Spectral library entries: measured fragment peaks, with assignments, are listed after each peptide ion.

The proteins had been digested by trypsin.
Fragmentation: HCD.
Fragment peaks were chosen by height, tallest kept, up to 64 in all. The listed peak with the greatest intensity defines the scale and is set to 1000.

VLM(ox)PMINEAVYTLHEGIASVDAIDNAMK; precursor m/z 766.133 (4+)
mass=145.096;height=75
mass=147.112;height=113 = y1
mass=157.133;height=80
mass=159.076;height=100 = internal-AS
mass=159.112;height=87
mass=173.092;height=85
mass=185.164;height=129 = a2
mass=201.105;height=106 = internal-PM-28
mass=201.123;height=69
mass=213.159;height=289 = b2
mass=229.100;height=94 = internal-PM
mass=230.077;height=67 = internal-DN
mass=249.160;height=210
mass=278.155;height=183 = y2
mass=301.114;height=70 = internal-DNA
mass=318.623;height=81
mass=321.132;height=89
mass=342.184;height=101 = b3-18
mass=343.160;height=70 = internal-IDN
mass=360.195;height=340 = b3
mass=373.172;height=71 = internal-ASVD
mass=394.198;height=68
mass=414.201;height=70 = internal-NEAV
mass=463.233;height=341 = y4
mass=469.184;height=304
mass=472.733;height=102
mass=485.242;height=67
mass=490.267;height=81
mass=578.260;height=595 = y5
mass=585.266;height=127 = internal-PMINE
mass=644.309;height=67 = y13-17^2+
mass=656.314;height=67
mass=690.366;height=220
mass=691.344;height=407 = y6
mass=700.333;height=77
mass=701.362;height=75 = b6
mass=712.996;height=72
mass=762.383;height=760 = y7
mass=764.381;height=75
mass=791.412;height=86
mass=860.485;height=267
mass=877.407;height=1000 = y8
mass=879.429;height=71 = b15^2+
mass=902.434;height=104
mass=928.441;height=108
mass=944.450;height=100 = b8
mass=954.469;height=94
mass=971.485;height=95
mass=974.469;height=82 = y18^2+
mass=974.983;height=98
mass=976.490;height=76 = y9
mass=980.004;height=77
mass=980.490;height=83
mass=989.521;height=212
mass=1010.544;height=187
mass=1015.503;height=120 = b9
mass=1063.514;height=99 = y10
mass=1064.504;height=84
mass=1114.513;height=67
mass=1145.603;height=215
mass=1211.059;height=86
mass=1398.664;height=73
mass=1456.709;height=85
mass=1708.808;height=86
Posterior probability: 98%

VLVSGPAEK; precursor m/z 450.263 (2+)
mass=147.112;height=37 = y1
mass=155.081;height=34 = internal-GP
mass=169.097;height=29 = internal-PA
mass=175.119;height=10
mass=185.165;height=962 = a2
mass=185.177;height=16
mass=185.182;height=11
mass=187.108;height=29 = internal-VS
mass=213.138;height=11
mass=213.159;height=537 = b2
mass=226.118;height=48 = internal-GPA
mass=240.134;height=32
mass=242.113;height=47 = internal-SGP
mass=258.144;height=72 = y2-18
mass=276.154;height=97 = y2
mass=285.155;height=40
mass=295.142;height=17
mass=298.140;height=71 = internal-PAE
mass=312.227;height=15 = b3
mass=313.150;height=73 = internal-SGPA
mass=327.164;height=15
mass=347.190;height=15 = y3
mass=355.161;height=51 = internal-GPAE
mass=384.225;height=37
mass=396.190;height=15
mass=412.220;height=14
mass=424.182;height=67
mass=426.237;height=13 = y4-18
mass=442.194;height=102
mass=444.245;height=190 = y4
mass=483.255;height=15 = y5-18
mass=501.265;height=302 = y5
mass=523.255;height=18
mass=541.259;height=58
mass=570.289;height=36 = y6-18
mass=588.297;height=769 = y6
mass=598.279;height=12
mass=609.309;height=12
mass=669.355;height=79 = y7-18
mass=687.271;height=13
mass=687.365;height=1000 = y7
mass=688.249;height=12
mass=800.450;height=197 = y8
mass=878.405;height=18
Posterior probability: 99%

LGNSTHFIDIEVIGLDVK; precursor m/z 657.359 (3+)
mass=143.118;height=92 = a2
mass=147.113;height=174 = y1
mass=171.113;height=173 = b2
mass=183.113;height=57
mass=185.165;height=117 = internal-VI-28
mass=187.108;height=78
mass=201.124;height=270 = internal-ID-28
mass=213.159;height=76 = internal-VI
mass=215.139;height=59 = internal-IE-28
mass=229.118;height=151 = internal-ID
mass=243.134;height=77 = internal-IE
mass=246.181;height=479 = y2
mass=249.160;height=60
mass=286.139;height=317 = internal-GLD
mass=322.703;height=61 = y6^2+
mass=357.214;height=70
mass=358.161;height=83 = internal-DIE
mass=361.209;height=224 = y3
mass=385.207;height=157 = internal-GLDV
mass=399.224;height=215 = internal-EVIG
mass=457.230;height=53 = internal-DIEV
mass=470.297;height=57
mass=473.219;height=34
mass=474.295;height=134 = y4
mass=493.240;height=128 = b9^2+
mass=498.295;height=83
mass=513.249;height=91 = internal-HFID
mass=531.314;height=1000 = y5
mass=535.785;height=100
mass=582.304;height=61
mass=592.289;height=66 = b6-18
mass=610.295;height=131 = b6
mass=614.299;height=104 = b11^2+
mass=614.808;height=72
mass=627.339;height=58
mass=644.286;height=91
mass=644.397;height=855 = y6
mass=729.367;height=104 = a7
mass=743.466;height=500 = y7
mass=757.364;height=287 = b7
mass=815.371;height=102
mass=821.465;height=67
mass=851.416;height=113
mass=854.494;height=71 = y8-18
mass=870.448;height=197 = b8
mass=872.386;height=142
mass=872.532;height=286
mass=873.378;height=64
mass=920.488;height=33
mass=929.000;height=64 = y17^2+
mass=929.494;height=112 = y17^2+ isotope
mass=967.468;height=63 = b9-18
mass=968.456;height=60 = b9-17
mass=985.468;height=909 = b9
mass=1070.552;height=64
mass=1098.558;height=257 = b10
mass=1100.604;height=124
mass=1101.624;height=80
mass=1114.522;height=162
mass=1209.585;height=34 = b11-18
mass=1213.711;height=60 = y11
mass=1227.601;height=420 = b11
mass=1326.659;height=124 = b12
mass=1327.687;height=99
Posterior probability: 99%

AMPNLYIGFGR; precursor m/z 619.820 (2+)
mass=147.112;height=38
mass=157.134;height=18
mass=158.092;height=22 = y1-17
mass=167.082;height=113
mass=175.076;height=18
mass=175.090;height=313 = a2
mass=175.119;height=73 = y1
mass=184.108;height=117 = internal-PN-28
mass=195.077;height=21
mass=200.138;height=65 = internal-NL-28
mass=201.123;height=145
mass=203.085;height=78 = b2
mass=212.103;height=980 = internal-PN
mass=215.114;height=24 = y2-17
mass=228.134;height=26 = internal-NL
mass=229.117;height=63
mass=232.140;height=62 = y2
mass=244.165;height=25
mass=262.120;height=19 = internal-GFG
mass=277.153;height=18 = internal-LY
mass=280.166;height=64
mass=297.191;height=33
mass=307.177;height=21
mass=325.187;height=508 = internal-PNL
mass=341.218;height=23
mass=379.209;height=68 = y3
mass=391.200;height=26 = internal-NLY
mass=396.226;height=26
mass=401.191;height=24
mass=419.203;height=34 = y4-17
mass=436.230;height=672 = y4
mass=436.286;height=29
mass=438.285;height=22
mass=443.229;height=300
mass=460.254;height=112
mass=461.263;height=23
mass=471.227;height=77
mass=488.247;height=128 = internal-PNLY
mass=491.282;height=25
mass=510.274;height=35 = y9-17^2+
mass=518.780;height=327 = y9^2+
mass=527.267;height=18 = b5
mass=532.295;height=19
mass=549.313;height=891 = y5
mass=549.399;height=21
mass=585.353;height=97
mass=601.334;height=26 = internal-PNLYI
mass=695.103;height=22
mass=695.350;height=57 = y6-17
mass=708.454;height=21
mass=712.378;height=990 = y6
mass=720.869;height=18
mass=767.370;height=19
mass=825.462;height=742 = y7
mass=896.469;height=30
mass=904.464;height=24
mass=922.487;height=31
mass=923.478;height=24
mass=939.504;height=656 = y8
mass=950.477;height=28
mass=962.472;height=22
mass=968.570;height=30
mass=1036.556;height=1000 = y9
mass=1036.778;height=35
Posterior probability: 99%